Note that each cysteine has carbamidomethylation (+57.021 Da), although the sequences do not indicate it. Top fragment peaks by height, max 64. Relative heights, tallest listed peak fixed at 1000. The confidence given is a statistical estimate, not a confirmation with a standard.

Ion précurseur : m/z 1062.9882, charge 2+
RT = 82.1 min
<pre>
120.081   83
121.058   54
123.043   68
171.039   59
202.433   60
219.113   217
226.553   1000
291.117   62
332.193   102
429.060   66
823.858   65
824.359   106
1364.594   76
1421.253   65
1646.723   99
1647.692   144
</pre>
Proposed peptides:
* AFIFPGQGSQYSGMASDFSK: 0.60
Annotation:
mz,ion
219.113,b2
824.359,y8-18
332.193,b3
1646.723,y16
120.081,immonium F
1364.594,y13
823.858,y16^2

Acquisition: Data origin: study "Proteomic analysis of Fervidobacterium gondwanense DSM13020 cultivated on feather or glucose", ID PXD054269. The sample is from Fervidobacterium gondwanense DSM 13020. Conditions of this sample: strain: DSM 13020; genome: CP126501. The peptides come from proteins digested with trypsin. For these measurements the instrument was Orbitrap Exploris 480.